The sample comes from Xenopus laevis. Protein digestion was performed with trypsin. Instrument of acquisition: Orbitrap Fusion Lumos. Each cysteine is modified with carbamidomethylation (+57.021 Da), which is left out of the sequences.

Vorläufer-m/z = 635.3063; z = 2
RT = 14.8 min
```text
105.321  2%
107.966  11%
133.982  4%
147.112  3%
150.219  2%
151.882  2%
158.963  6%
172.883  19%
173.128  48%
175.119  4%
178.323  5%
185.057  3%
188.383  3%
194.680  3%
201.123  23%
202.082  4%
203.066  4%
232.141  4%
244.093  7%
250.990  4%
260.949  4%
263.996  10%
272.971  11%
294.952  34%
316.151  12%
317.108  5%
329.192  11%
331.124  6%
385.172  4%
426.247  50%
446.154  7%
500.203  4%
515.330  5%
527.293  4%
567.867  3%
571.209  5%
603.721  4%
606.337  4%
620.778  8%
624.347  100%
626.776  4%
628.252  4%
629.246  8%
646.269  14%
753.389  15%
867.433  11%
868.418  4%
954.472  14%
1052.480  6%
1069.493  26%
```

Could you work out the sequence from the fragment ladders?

The neutral mass calculated from the precursor m/z 635.3063 and charge 2+ is 1268.598 Da.

y ions, from the C-terminus, starting at water plus a proton (19.018):
y1 175.119: +156.101 = R
y2 232.141: +57.022 = G
y3 329.192: +97.051 = P
y4 426.247: +97.055 = P
y5 527.293: +101.046 = T
y6 624.347: +97.054 = P
y7 753.389: +129.042 = E
y8 867.433: +114.044 = N
y9 954.472: +87.039 = S
y10 1069.493: +115.021 = D
The last y ion falls 200.11 short of MH+, which corresponds to perhaps L/I + S, or T + V (order unknown)

In the b series, reading runs from the N-terminus and begins at a proton (1.007):
b2 201.123: +200.116 = perhaps L/I + S, or T + V (order unknown)
b3 316.151: +115.028 = D
b(n) 646.269: +330.118 = residues not identified by this step

So far the sequence reads [200.116 Da]DSNEPTPPGR, with masses in place of the unread parts.

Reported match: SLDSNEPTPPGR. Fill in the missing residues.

200.116 = SL (calculated 200.116)
The peptide's calculated mass is 1268.600 Da.

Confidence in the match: high, 99%
Peak annotations:
624.347	y6
426.247	y4
173.128	a2
1069.493	y10
201.123	b2
753.389	y7
646.269	b6
954.472	y9
316.151	b3
867.433	y8
329.192	y3
629.246	b6-NH3
446.154	int. DSNE
244.093	int. NE
331.124	int. SNE
317.108	int. DSN
606.337	y6-H2O
175.119	y1
385.172	b4-H2O
500.203	b5-NH3
232.141	y2
203.066	int. DS
527.293	y5
628.252	b6-H2O
202.082	int. SN
185.057	int. DS-H2O